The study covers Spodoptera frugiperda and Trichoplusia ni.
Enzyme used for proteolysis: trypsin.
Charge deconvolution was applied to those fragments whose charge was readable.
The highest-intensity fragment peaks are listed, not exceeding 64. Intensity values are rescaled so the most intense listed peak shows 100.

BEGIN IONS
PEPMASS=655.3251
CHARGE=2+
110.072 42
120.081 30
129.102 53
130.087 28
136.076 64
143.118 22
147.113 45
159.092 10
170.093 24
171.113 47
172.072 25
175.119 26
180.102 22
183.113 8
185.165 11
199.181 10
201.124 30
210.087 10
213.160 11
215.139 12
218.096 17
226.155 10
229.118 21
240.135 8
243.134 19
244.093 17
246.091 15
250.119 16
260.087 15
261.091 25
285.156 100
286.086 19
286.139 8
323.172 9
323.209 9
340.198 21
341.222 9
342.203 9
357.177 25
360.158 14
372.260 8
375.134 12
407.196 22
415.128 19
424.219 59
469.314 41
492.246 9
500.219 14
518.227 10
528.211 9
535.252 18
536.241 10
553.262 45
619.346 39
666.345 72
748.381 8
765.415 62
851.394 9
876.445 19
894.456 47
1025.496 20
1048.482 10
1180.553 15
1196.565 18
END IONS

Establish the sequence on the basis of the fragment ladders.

Precursor (2+) at m/z 655.3251: neutral mass 1308.636 Da.

y ladder (C-terminus first), start = water + proton (19.018):
y1 147.113: +128.095 = K
y3 424.219: +277.106 = a gap (could be N + Y, in either order)
y4 553.262: +129.043 = E
y5 666.345: +113.083 = L/I
y6 765.415: +99.070 = V
y7 894.456: +129.041 = E
y8 1025.496: +131.040 = M
y10 1196.565: +171.069 = a gap (could be G + N, in either order)
Going from the last y ion to the whole peptide (MH+): 113.08 = L/I

b-ion series, N-terminus onward, starting at 1.007 (a proton):
b2 171.113: +170.106 = a gap (could be A + V, or G + L/I, in either order)
b3 285.156: +114.043 = N

From b 171.113, y 1196.565 and the neutral mass: 57.03 = G

What the steps support is LGNMEVLE[277.106 Da]K; they leave the rest open. Read L as L or I.

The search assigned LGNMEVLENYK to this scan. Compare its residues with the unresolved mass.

277.106 Da is NY, whose residues add up to 277.106.
Calculated mass 1308.638 Da; observed 1308.636 Da.

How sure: secure, 99%
Marked peaks:
147.113: y1
424.219: y3
553.262: y4
666.345: y5
765.415: y6
894.456: y7
1025.496: y8
1196.565: y10
171.113: b2
285.156: b3
129.102: y1-H2O
130.087: y1-NH3
407.196: y3-NH3
535.252: y4-H2O
536.241: y4-NH3
748.381: y6-NH3
876.445: y7-H2O
528.211: b5-NH3
143.118: a2
172.072: internal GN
185.165: internal VL-CO
201.124: internal EV-CO
213.160: internal VL
215.139: internal LE-CO
218.096: internal NM-CO
229.118: internal EV
243.134: internal LE
244.093: internal EN
246.091: internal NM
261.091: internal ME
342.203: internal EVL
357.177: internal LEN
360.158: internal MEV
375.134: internal NME
136.076: immonium Y